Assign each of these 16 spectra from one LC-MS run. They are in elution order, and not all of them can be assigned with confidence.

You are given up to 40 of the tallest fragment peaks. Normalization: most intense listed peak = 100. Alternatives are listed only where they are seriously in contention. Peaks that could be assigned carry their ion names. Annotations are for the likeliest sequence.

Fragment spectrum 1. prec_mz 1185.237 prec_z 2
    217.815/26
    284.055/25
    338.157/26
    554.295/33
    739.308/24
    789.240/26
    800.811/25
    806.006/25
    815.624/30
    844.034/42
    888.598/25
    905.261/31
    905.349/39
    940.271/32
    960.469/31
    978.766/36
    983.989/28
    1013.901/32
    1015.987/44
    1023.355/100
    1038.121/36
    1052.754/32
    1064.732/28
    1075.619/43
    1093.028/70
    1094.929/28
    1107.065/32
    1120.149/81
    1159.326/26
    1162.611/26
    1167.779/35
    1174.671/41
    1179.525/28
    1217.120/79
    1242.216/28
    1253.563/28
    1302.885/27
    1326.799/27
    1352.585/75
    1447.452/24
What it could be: not identified

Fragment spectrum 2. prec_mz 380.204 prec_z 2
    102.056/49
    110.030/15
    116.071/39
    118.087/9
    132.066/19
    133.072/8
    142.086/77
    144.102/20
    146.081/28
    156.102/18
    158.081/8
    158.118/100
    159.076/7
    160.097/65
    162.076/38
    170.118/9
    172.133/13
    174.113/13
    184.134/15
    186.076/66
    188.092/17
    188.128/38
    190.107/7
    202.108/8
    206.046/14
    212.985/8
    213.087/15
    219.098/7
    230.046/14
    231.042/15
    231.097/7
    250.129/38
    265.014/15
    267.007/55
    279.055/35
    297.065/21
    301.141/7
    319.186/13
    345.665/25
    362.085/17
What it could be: unassigned

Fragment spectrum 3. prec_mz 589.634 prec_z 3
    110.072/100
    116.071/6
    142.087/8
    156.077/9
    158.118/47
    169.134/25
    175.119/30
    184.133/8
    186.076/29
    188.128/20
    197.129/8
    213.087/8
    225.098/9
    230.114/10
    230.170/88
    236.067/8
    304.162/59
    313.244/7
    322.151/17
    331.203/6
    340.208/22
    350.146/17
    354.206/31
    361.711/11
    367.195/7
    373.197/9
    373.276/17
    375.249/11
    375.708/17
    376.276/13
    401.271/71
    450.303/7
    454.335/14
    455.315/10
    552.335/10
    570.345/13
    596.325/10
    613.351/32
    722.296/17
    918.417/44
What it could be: no confident match

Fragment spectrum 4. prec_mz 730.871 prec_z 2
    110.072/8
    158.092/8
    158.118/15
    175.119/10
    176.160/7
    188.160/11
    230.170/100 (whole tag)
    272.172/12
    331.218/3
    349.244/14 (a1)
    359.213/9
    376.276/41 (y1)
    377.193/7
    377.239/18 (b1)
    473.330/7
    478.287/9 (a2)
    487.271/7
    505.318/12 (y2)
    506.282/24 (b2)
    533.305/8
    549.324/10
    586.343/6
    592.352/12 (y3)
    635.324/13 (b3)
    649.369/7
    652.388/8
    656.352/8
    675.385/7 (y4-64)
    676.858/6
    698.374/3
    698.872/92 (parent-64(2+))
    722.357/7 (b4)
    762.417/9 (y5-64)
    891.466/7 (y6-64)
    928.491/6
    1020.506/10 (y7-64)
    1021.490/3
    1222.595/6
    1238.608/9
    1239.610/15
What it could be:
1) [TMT6plex]-FEESM[Oxidation]SEK[TMT6plex] (high)

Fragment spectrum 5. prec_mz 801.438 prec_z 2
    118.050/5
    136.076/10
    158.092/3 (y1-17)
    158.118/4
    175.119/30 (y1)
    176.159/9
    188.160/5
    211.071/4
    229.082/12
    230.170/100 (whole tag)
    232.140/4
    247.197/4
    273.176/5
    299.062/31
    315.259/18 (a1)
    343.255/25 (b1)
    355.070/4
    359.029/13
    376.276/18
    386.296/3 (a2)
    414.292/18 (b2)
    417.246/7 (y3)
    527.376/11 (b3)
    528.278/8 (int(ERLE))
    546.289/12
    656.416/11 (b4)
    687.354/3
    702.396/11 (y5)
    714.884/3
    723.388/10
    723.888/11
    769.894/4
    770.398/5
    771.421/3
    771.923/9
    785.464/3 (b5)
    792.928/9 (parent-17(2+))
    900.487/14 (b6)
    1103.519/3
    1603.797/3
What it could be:
1) [TMT6plex]-IALEEDERLER (very high)

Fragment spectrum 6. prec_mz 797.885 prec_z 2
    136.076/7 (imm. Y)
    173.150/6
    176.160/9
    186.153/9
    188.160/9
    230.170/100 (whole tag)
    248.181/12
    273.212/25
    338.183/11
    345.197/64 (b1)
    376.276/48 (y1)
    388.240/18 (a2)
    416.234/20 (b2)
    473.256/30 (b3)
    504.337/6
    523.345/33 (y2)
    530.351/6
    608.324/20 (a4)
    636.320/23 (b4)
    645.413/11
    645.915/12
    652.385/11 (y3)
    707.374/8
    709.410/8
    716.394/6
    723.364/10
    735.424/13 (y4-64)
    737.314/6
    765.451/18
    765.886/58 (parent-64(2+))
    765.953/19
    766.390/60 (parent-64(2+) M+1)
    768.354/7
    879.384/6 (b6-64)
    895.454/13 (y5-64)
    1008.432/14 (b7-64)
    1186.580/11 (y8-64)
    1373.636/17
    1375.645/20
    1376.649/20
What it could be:
1) [TMT6plex]-DAGYC[Carbamidomethyl]M[Oxidation]EFK[TMT6plex] (high)

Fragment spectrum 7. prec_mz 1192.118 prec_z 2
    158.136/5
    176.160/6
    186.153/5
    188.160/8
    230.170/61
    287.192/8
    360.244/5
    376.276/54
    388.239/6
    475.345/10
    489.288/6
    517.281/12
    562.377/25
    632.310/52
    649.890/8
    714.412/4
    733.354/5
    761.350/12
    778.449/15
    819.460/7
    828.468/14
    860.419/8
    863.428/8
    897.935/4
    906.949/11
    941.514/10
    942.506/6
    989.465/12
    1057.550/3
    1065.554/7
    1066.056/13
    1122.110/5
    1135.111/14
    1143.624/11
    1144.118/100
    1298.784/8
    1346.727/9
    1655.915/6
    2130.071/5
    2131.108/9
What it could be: none found

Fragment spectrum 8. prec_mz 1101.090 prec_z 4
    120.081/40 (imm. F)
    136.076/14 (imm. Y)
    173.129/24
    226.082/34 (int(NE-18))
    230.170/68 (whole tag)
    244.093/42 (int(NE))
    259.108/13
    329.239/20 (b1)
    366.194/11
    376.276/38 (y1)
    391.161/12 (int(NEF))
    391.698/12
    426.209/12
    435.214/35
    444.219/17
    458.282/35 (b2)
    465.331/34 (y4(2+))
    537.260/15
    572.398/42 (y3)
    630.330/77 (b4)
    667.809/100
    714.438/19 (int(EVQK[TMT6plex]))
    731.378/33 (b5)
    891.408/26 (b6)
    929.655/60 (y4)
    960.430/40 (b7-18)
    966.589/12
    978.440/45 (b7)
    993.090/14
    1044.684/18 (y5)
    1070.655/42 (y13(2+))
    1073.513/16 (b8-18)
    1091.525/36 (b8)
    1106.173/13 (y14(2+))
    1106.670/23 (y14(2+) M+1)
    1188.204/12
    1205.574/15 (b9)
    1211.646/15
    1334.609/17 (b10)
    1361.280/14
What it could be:
1) [TMT6plex]-VEGDTC[Carbamidomethyl]SLNEFSITGSTYAPIGEVQK[TMT6plex]DDK[TMT6plex]PVK[TMT6plex] (high)

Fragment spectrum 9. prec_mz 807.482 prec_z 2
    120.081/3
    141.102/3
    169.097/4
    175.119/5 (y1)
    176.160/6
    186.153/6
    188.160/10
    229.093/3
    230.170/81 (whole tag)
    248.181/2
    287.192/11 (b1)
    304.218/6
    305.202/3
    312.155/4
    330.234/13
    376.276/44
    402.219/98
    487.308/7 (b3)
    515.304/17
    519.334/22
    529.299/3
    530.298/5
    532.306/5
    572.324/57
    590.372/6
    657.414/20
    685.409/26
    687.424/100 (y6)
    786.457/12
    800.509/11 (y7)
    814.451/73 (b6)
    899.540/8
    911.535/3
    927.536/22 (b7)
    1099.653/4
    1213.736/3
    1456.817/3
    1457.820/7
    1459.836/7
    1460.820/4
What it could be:
1) [TMT6plex]-GSLNVNLNSVVLR (very low)

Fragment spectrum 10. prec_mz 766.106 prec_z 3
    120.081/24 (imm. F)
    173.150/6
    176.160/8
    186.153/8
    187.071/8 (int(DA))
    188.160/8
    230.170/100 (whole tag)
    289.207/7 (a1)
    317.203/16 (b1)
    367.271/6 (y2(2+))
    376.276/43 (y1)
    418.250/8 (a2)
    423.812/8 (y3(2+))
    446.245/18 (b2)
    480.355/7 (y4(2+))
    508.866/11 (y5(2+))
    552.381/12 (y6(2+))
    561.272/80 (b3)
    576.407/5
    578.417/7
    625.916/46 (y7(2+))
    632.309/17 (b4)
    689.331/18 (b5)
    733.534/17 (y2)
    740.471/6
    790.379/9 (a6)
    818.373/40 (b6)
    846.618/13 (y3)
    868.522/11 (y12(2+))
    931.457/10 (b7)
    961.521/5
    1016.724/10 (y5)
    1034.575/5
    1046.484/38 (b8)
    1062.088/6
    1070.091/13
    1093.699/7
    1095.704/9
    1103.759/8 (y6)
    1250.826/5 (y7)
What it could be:
1) [TMT6plex]-SEDAGELDFSGLLK[TMT6plex]K[TMT6plex] (very high)

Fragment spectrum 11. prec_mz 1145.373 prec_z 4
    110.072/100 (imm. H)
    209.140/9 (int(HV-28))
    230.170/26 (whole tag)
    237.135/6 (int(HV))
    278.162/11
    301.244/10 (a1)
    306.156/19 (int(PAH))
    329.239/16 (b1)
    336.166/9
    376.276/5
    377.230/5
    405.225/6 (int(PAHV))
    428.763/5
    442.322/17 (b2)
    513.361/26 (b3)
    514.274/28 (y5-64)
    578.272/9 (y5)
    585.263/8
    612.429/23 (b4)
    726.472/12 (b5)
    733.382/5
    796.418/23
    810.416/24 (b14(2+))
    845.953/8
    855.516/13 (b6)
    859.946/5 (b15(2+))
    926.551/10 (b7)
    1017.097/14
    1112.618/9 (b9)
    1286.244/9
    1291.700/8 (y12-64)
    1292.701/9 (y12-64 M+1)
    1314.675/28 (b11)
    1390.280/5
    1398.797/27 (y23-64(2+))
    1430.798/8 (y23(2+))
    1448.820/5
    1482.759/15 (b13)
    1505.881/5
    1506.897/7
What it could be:
1) [TMT6plex]-VLAVNEAGESDPAHVPEPVLVK[TMT6plex]DRLEPPELILDANM[Oxidation]AR (high)

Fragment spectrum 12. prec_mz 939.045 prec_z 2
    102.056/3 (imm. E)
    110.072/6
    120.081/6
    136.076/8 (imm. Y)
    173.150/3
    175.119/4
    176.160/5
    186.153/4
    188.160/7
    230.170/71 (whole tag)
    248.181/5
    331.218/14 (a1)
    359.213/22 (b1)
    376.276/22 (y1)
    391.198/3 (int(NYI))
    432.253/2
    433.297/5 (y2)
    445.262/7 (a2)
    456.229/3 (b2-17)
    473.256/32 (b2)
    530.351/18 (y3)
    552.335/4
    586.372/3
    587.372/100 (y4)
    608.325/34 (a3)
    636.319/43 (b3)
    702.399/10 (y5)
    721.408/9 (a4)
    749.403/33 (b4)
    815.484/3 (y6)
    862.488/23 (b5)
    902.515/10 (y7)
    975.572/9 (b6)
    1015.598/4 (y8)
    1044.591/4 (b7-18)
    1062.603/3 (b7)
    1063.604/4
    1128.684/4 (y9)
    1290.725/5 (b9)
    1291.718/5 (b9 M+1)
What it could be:
1) [TMT6plex]-ENYILLSIDGPGK[TMT6plex] (very high)

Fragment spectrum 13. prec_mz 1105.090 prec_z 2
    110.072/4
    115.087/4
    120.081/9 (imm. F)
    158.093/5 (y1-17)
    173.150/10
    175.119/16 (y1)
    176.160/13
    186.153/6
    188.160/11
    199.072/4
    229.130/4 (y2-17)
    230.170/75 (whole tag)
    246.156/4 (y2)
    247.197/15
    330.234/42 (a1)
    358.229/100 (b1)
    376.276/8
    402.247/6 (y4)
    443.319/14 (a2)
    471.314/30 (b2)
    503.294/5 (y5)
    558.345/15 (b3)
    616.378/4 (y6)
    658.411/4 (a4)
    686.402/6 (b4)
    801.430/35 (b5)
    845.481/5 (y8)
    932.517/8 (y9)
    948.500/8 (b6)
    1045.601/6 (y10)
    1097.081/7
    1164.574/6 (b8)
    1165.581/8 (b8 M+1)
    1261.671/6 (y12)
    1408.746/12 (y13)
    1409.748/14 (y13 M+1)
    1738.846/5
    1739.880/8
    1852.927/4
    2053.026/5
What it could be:
1) [TMT6plex]-QISQDFSELSTQLTGVAR (very high)

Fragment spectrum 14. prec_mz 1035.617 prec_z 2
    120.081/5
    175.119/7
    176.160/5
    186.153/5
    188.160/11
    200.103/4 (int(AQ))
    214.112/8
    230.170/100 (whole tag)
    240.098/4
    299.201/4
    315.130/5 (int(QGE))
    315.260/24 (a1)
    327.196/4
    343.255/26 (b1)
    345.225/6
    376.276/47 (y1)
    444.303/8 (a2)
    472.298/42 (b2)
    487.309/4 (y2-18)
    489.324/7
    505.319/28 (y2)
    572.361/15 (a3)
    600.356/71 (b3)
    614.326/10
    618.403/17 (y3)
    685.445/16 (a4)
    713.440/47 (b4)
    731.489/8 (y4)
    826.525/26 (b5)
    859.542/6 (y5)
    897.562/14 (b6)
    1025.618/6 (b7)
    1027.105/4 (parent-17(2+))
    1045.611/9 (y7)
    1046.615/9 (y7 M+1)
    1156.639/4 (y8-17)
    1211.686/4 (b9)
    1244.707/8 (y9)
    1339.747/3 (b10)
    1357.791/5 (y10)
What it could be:
1) [TMT6plex]-IEQIIAQGEQLIEK[TMT6plex] (very high)

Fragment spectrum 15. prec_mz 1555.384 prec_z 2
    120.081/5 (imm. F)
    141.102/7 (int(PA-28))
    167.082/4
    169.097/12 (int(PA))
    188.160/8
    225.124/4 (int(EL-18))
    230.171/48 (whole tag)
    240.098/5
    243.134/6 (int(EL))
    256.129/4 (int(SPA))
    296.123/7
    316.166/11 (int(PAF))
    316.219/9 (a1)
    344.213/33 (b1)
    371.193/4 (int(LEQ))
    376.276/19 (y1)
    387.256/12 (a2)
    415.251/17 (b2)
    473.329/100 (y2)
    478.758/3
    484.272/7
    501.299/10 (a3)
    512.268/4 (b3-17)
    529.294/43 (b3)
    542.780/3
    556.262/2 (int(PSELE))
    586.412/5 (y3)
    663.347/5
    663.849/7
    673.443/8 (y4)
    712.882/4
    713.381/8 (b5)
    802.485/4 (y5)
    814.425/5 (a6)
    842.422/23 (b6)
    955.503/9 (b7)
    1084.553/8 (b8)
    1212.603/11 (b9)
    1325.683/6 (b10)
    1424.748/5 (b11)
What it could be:
1) [TMT6plex]-NANPSELEQIVLSPAFILAAESLPK[TMT6plex] (very high)

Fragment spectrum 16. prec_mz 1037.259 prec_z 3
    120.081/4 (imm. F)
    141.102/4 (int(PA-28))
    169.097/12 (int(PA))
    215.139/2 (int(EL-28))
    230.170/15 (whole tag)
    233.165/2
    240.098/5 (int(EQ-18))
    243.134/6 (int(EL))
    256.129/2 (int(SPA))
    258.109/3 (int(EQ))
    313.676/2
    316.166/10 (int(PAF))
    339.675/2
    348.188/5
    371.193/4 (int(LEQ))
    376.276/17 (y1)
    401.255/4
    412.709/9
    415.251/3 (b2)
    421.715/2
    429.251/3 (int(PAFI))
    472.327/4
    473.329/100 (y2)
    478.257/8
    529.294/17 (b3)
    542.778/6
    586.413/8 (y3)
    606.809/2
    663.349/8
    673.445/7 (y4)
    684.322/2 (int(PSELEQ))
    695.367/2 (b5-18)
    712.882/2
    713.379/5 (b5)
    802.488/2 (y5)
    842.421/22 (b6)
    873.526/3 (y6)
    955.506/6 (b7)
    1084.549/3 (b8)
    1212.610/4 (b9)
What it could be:
1) [TMT6plex]-NANPSELEQIVLSPAFILAAESLPK[TMT6plex] (very high)

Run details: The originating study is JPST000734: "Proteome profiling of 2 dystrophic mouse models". Source organism: Mus musculus. Sample conditions: strain: C57BL/6 background; material: tibialis anterior muscle; health: mixed: healthy and Duchenne muscular dystrophy models; time: 80 weeks of age; multiplexed genotypes: wild type, mdx, mdx52 (3 mice each); fraction: IEF fraction 35. The digesting enzyme was trypsin. Peptides were fragmented with HCD and the spectra were recorded on Q Exactive.